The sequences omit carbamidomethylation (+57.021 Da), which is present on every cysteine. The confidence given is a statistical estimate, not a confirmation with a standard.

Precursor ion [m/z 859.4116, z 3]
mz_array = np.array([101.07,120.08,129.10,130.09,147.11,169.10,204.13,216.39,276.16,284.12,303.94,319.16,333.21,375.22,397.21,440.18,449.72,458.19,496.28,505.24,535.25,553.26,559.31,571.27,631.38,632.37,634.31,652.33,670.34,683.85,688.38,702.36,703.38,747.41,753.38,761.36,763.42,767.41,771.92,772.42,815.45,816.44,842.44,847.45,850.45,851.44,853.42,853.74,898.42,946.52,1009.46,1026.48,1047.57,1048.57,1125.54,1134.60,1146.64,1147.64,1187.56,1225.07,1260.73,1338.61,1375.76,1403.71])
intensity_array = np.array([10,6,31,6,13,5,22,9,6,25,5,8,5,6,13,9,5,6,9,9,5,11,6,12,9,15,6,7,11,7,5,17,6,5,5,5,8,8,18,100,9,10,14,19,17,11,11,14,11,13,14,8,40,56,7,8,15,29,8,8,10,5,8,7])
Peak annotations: y_1 +K at 147.11, y_2 +G at 204.13, y_3 +D at 319.16, y_4 +W at 505.24, y_6 +QQ at 761.36, y_7 +H at 898.42, y_7(2+) at 449.72, y_8 +Q at 1026.48, y_9 +V at 1125.54, y_12(2+) +GAL at 683.85, y_17(2+) at 1009.46, b_5 at 559.31, b_12 at 1338.61, y_1-18 at 129.10, y_1-17 at 130.09, parent-18(3+) at 853.42, parent-17(3+) at 853.74, imm Q at 101.07, imm F at 120.08
Possible sequences: {"KTETVCTFQDGALVQHQQWDGK": "secure"}
PTMs: only the fixed ones
Chemical formula: C111H170N32O37S
Calculated monoisotopic mass: 2575.2125 Da
Intensity explained: 24%
Bond coverage: 11 of 21
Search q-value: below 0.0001
From protein: Fatty acid-binding protein 5 (Fabp5, Q05816)
Location: 82-103
Residues whose order the peaks leave open: K1-V5, C6-D10, G11-A12

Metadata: The sample was taken from Mus musculus. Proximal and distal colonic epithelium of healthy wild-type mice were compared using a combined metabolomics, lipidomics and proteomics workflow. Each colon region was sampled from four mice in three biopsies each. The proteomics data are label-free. Sample details: genotype: wild type; health: healthy. Digestion enzyme: trypsin. Run on Q Exactive HF-X, fragmented with HCD.